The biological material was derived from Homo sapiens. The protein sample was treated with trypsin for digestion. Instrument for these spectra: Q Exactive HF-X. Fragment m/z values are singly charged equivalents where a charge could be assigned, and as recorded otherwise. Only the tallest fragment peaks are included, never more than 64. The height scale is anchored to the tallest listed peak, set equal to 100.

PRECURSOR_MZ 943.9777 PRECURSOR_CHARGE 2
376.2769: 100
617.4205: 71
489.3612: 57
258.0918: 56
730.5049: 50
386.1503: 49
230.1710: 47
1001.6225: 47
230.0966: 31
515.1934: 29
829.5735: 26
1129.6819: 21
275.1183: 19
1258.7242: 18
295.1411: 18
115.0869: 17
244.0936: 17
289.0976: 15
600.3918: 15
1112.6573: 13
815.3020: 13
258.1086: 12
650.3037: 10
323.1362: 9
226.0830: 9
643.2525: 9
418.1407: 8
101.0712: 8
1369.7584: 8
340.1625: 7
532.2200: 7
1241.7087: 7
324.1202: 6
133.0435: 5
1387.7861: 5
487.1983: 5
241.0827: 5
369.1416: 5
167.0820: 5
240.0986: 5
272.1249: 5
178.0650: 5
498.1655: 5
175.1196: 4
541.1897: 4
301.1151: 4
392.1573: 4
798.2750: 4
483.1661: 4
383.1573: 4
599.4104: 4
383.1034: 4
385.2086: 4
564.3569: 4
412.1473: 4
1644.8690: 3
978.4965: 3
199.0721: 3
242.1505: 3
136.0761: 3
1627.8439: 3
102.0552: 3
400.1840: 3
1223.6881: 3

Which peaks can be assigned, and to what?
376.28,y1 +K[+229.1629]
489.36,y2 +I
617.42,y3 +Q
730.50,y4 +I
829.57,y5 +V
1001.62,y7 +GD
1129.68,y8 +Q
1258.72,y9 +E
244.09,b2 +EN
599.41,y3-H2O
600.39,y3-NH3
1112.66,y8-NH3
1241.71,y9-NH3
1369.76,y10-NH3
226.08,b2-H2O
323.14,b3-H2O
324.12,b3-NH3
483.17,b4-H2O
102.06,a1
230.10,internal-PC[+57.0215]-CO
240.10,internal-QE-H2O
242.15,internal-IQ
258.09,internal-PC[+57.0215]
258.11,internal-QE
272.12,internal-GDV
289.10,internal-C[+57.0215]Q
301.12,internal-QGD
385.21,internal-GDVI
386.15,internal-PC[+57.0215]Q
400.18,internal-QGDV
418.14,internal-C[+57.0215]QE
515.19,internal-PC[+57.0215]QE
643.25,internal-PC[+57.0215]QEQ
101.07,Q immonium
133.04,C(cam) immonium
230.17,cleaved tag

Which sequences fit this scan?
ENPC[+57.0215]QEQGDVIQIK[+229.1629]
Probability: 99%